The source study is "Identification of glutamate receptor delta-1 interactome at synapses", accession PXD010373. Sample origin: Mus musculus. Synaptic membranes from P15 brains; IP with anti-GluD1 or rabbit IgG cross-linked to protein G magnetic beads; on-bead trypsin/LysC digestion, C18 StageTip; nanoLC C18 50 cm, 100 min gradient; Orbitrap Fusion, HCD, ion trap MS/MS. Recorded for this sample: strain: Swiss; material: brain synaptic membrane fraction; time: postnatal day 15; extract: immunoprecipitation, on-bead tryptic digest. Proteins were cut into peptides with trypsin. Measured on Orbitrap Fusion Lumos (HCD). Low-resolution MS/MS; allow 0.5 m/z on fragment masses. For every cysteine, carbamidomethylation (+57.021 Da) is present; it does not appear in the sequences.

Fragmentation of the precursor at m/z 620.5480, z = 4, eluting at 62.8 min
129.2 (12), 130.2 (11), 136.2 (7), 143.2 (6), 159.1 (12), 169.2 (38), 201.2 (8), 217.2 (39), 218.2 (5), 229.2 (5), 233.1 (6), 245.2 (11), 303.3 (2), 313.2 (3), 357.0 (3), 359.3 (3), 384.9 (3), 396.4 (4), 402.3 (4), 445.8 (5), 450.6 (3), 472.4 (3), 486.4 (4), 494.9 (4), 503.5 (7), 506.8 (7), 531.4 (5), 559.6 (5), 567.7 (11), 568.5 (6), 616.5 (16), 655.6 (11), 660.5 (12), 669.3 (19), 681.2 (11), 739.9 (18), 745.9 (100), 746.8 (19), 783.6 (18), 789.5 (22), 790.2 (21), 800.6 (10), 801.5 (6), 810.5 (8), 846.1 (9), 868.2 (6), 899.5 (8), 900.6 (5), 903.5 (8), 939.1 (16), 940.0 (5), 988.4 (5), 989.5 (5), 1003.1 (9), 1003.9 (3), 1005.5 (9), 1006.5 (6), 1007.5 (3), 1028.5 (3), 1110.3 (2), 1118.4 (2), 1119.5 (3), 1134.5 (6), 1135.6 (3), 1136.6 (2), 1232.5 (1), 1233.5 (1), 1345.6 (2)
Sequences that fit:
1. LMTEKADAEENLEDVMEEVRK (0.99)
Modified residues: none
Theoretical neutral mass: 2478.1618 Da
Precursor error: +0.4 ppm
Matched intensity: 58%
Protein: G-protein coupled receptor-associated protein LMBRD2 (Lmbrd2, Q8C561)
Protein positions: 233-253
Stretches of unproven order: L1-M2, T3-E4, R20-K21
Peak labels:
y1-18 129.2
a2 217.2
b2 245.2
y2 303.3
y6^2+ 396.4
y3 402.3
y7^2+ 445.8
y8^2+ 503.5
y4 531.4
y9^2+ 567.7
y5 660.5
y17^3+ 669.3
y11^2+ 681.2
y19-18^3+ 739.9
y12^2+ or y19^3+ 745.9
y20-18^3+ 783.6
b7 789.5
y13^2+ 810.5
y14^2+ 846.1
y15^2+ 903.5
y16^2+ 939.1
y17^2+ 1003.1
y8 1005.5
y8 isotope 1006.5
y9 1134.5
y9 isotope 1135.6
b11 1232.5
b11 isotope 1233.5
b12 1345.6